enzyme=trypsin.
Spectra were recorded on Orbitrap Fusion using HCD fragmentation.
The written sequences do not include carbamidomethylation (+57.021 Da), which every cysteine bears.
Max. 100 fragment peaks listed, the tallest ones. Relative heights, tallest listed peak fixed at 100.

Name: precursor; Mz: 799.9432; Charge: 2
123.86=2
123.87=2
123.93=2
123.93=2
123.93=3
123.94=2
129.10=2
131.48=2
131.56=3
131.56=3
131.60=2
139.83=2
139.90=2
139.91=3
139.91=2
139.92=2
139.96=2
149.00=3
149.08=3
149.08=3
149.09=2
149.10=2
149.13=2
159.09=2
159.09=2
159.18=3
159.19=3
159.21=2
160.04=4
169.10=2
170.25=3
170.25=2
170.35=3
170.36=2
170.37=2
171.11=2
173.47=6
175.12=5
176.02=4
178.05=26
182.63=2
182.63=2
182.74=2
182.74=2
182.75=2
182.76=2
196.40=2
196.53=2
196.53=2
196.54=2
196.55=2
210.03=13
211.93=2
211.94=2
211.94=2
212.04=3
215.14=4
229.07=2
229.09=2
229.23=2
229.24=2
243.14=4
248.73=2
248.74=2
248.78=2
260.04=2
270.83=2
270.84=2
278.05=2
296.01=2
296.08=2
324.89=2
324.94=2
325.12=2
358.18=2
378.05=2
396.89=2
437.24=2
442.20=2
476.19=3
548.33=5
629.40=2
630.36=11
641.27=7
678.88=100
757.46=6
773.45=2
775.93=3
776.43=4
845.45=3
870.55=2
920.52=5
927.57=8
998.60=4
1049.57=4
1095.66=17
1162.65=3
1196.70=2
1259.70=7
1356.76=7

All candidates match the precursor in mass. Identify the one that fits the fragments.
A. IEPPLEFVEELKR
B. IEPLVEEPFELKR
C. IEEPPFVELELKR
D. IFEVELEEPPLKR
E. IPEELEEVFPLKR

A, IEPPLEFVEELKR.

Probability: 99%
Annotated peaks: 175.12 y1, 773.45 y6, 920.52 y7, 1049.57 y8, 1162.65 y9, 1259.70 y10, 630.36 y10(2+), 1356.76 y11, 678.88 y11(2+), 243.14 b2, 437.24 b4, 215.14 a2